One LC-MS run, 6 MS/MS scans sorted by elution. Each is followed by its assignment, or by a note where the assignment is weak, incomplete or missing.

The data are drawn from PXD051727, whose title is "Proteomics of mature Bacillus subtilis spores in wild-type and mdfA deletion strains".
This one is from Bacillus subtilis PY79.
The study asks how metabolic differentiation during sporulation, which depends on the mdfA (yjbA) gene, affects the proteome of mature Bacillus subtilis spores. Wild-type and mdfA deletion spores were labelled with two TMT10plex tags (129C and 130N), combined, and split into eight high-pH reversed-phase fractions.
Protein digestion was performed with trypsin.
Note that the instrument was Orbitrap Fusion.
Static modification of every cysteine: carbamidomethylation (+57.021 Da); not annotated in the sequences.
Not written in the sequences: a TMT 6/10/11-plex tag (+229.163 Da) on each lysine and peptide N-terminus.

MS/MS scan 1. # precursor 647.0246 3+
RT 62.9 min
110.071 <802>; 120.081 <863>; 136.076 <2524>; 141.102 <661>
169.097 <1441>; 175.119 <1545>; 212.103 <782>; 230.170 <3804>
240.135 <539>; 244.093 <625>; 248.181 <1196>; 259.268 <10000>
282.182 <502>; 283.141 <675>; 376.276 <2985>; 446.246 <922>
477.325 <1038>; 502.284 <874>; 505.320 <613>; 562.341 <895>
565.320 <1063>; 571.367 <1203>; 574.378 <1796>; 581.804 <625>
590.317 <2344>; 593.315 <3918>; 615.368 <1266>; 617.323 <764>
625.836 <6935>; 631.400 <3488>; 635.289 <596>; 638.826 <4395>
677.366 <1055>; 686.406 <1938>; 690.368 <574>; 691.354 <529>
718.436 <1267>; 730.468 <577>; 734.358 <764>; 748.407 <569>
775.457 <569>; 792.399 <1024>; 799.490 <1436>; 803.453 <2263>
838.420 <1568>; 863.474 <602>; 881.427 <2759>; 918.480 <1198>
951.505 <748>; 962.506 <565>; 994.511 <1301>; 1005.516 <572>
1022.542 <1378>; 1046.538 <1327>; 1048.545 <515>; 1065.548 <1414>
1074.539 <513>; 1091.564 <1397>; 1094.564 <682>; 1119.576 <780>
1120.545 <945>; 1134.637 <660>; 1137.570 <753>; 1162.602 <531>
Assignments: y1 +K at 376.28, y2 +T at 477.33, y3 +P at 574.38, y4 +G at 631.40, y5 +V at 730.47, b2 +ES at 446.25, b3 +F at 593.32, b4 +P at 690.37, b5 +L at 803.45, b6 +N[Deamidated] at 918.48, b7 +Q at 1046.54, a3 at 565.32, a5 at 775.46, immonium F at 120.08, immonium Y at 136.08, tag ion at 230.17
Ranking:
* ESFPLN[Deamidated]QYVGPTK: 95%
Monoisotopic mass: 1938.0504 Da; Mass error: +0.8 ppm; Intensity explained: 31%; Organism: Bacillus subtilis; Observed mass: 1938.052 Da

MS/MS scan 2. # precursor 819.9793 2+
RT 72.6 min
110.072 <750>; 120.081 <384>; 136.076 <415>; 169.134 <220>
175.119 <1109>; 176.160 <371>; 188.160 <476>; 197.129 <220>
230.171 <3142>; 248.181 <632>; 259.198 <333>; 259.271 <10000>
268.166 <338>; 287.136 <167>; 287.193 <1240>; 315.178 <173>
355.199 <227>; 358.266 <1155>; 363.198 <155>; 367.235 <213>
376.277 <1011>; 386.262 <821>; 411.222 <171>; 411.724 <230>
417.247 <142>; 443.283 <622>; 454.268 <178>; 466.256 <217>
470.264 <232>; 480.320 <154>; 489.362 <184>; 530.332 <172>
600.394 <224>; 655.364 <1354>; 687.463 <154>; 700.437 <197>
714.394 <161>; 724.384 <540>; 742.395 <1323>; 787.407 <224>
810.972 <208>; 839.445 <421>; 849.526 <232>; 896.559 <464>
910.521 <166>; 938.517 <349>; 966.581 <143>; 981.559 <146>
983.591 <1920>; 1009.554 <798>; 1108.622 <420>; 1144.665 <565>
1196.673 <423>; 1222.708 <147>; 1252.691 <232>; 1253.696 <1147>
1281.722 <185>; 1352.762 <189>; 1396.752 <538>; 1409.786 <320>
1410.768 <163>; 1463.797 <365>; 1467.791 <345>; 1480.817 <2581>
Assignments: y1 +R at 175.12, y3 +IE at 417.25, y4 +L at 530.33, y6 +AV at 700.44, y8 +PV at 896.56, y9 +S at 983.59, y12 +GPD at 1252.69, b1 +G at 287.19, b2 +V at 386.26, b3 +G at 443.28, b5 +PD at 655.36, b6 +S at 742.40, b7 +P at 839.45, b8 +V at 938.52, b9 +A at 1009.55, b10 +V at 1108.62, y2-NH3 at 287.14, b6-H2O at 724.38, a1 at 259.20, a2 at 358.27, a8 at 910.52, a9 at 981.56, PVA internal at 268.17, SPVA internal at 355.20, PVAV internal at 367.24, PVAVL internal at 480.32, tag ion at 230.17, y12 isotope at 1253.70
Ranking:
* GVGPDSPVAVLIER as its M+1 isotope: 99%
Monoisotopic mass: 1636.9351 Da; Intensity explained: 45%; Organism: Bacillus subtilis; Observed mass: 1637.944 Da (M+1 peak)

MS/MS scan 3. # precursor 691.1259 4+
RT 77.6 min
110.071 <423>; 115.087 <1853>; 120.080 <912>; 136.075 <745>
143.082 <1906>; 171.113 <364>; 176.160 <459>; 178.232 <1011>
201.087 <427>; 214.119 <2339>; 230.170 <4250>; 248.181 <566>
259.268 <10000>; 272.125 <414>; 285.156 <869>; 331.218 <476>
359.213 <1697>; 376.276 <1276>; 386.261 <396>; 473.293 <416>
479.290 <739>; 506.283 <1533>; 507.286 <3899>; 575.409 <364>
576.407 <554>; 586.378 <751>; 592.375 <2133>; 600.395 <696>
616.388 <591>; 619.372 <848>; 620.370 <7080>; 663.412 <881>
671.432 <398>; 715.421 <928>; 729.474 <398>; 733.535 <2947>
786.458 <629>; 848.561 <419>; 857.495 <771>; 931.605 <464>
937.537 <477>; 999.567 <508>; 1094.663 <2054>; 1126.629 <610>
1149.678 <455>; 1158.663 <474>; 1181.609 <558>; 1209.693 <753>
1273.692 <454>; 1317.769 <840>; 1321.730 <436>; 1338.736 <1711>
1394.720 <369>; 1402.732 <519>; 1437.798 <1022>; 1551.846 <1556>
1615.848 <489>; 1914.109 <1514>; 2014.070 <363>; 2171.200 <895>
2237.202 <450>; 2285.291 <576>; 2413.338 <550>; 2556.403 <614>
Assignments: y1 +K at 376.28, y2 +K at 733.54, b4 at 616.39, b5 +L at 729.47, immonium Y at 136.08, tag ion at 230.17
Ranking:
* LSSVLADYDIEAAM[Oxidation]TDSKK as its M+1 isotope: 40%
* none of these: 60%
Observed mass: 2760.474 Da (M+1 peak)

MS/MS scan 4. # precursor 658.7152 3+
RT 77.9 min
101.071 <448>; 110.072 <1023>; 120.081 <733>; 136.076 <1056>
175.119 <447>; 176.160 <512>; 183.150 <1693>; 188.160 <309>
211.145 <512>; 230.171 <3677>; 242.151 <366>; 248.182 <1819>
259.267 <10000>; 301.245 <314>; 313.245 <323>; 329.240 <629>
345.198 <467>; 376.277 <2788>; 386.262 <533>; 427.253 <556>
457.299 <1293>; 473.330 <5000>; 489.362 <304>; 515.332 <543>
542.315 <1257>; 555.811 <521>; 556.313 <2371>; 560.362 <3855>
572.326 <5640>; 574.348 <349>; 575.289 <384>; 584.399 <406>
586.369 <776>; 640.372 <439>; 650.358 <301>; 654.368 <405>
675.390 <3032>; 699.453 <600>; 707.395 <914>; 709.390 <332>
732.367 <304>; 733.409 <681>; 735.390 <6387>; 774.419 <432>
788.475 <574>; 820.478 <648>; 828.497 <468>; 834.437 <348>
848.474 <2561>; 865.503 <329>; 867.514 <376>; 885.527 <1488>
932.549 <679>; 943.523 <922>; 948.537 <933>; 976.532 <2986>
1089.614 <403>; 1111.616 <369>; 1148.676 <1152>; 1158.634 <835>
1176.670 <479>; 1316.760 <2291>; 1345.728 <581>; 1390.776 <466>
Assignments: y1 +K at 376.28, y2 +P at 473.33, y3 +S at 560.36, y4 +N[Deamidated] at 675.39, y5 +I at 788.48, y6 +P at 885.53, b1 +V at 329.24, b2 +G at 386.26, b3 +A at 457.30, b4 +N[Deamidated] at 572.33, b5 +Y at 735.39, b6 +L at 848.47, b7 +Q at 976.53, b8 +L at 1089.61, y6-H2O at 867.51, a1 at 301.25, a5 at 707.40, a6 at 820.48, a7 at 948.54, LP-CO internal at 183.15, LP internal at 211.15, LQ internal at 242.15, immonium Q at 101.07, immonium Y at 136.08, tag ion at 230.17
Ranking:
* VGAN[Deamidated]YLQLPIN[Deamidated]SPK: 99%
Monoisotopic mass: 1973.1239 Da; Mass error: -0.1 ppm; Intensity explained: 58%; Organism: Bacillus subtilis; Observed mass: 1973.124 Da

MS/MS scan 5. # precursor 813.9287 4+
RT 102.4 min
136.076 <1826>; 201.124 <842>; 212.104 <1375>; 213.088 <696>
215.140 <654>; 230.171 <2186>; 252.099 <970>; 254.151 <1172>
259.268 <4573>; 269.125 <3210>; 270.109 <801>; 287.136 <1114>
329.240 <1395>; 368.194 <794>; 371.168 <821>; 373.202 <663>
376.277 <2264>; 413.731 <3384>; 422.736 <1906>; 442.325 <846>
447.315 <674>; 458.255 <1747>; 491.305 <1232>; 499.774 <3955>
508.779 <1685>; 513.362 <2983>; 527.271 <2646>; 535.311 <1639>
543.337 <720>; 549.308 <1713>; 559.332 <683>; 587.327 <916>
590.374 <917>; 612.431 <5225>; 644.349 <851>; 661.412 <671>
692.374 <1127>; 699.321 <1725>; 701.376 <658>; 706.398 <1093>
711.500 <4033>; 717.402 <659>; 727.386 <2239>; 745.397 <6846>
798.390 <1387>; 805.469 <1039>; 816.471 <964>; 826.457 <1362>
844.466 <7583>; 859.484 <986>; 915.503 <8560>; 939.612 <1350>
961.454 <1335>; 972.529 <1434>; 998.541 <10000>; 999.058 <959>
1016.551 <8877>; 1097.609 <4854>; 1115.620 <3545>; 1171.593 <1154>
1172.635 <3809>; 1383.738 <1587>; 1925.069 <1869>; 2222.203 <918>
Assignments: y4 at 527.27, y6 +GN[Deamidated] at 699.32, y7 +V at 798.39, y8 +Y at 961.45, y10 +PL at 1171.59, b1 +V at 329.24, b2 +L at 442.33, b3 +A at 513.36, b4 +V at 612.43, b5 +V at 711.50, b7 +LD at 939.61, immonium Y at 136.08, tag ion at 230.17
Ranking:
* VLAVVLDAGTNQESLLNDPLYVGN[Deamidated]QHSR: 90%
Monoisotopic mass: 3251.6989 Da; Mass error: -4.1 ppm; Intensity explained: 20%; Organism: Bacillus subtilis; Observed mass: 3251.686 Da

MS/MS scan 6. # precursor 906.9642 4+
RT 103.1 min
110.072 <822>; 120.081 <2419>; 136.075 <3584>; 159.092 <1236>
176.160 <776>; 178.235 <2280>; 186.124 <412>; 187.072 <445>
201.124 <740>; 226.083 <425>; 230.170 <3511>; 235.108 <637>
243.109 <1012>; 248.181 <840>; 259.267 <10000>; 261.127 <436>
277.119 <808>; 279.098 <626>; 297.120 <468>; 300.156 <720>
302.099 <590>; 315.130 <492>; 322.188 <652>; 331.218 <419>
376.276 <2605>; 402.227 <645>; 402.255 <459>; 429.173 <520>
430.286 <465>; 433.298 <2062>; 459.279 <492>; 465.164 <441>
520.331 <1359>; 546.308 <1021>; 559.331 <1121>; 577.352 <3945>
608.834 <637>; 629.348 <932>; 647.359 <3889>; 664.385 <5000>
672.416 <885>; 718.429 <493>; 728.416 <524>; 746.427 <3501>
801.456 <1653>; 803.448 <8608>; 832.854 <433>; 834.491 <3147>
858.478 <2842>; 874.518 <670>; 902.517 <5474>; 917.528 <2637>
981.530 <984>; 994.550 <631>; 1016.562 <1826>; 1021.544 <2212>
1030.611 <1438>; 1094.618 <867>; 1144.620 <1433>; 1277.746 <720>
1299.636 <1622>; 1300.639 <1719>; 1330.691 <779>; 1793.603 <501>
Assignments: y1 +K at 376.28, y2 +G at 433.30, y3 +S at 520.33, y4 +G at 577.35, y5 +S at 664.39, y7 +GL at 834.49, y8 +M[Oxidation] at 981.53, y9 +I at 1094.62, b2 +AT at 402.26, b3 +G at 459.28, b4 +S at 546.31, b5 +T at 647.36, b6 +V at 746.43, b7 +G at 803.45, b8 +V at 902.52, b9 +N at 1016.56, b10 +Q at 1144.62, b12 +AD at 1330.69, y8-CH4SO at 917.53, y9-CH4SO at 1030.61, b5-H2O at 629.35, b6-H2O at 728.42, a6 at 718.43, a8 at 874.52, AD internal at 187.07, TV internal at 201.12, NQ internal at 243.11, IM[Oxidation] internal at 261.13, FE internal at 277.12, YD internal at 279.10, GEI internal at 300.16, DGE internal at 302.10, QAD internal at 315.13, NQAD internal at 429.17, YDGE internal at 465.16, immonium F at 120.08, immonium Y at 136.08, tag ion at 230.17
Ranking:
* ATGSTVGVNQADFEVYDGEIFVIM[Oxidation]GLSGSGK as its M+2 isotope: 99%
Monoisotopic mass: 3621.8278 Da; Intensity explained: 67%; Organism: Bacillus subtilis; Observed mass: 3623.828 Da (M+2 peak)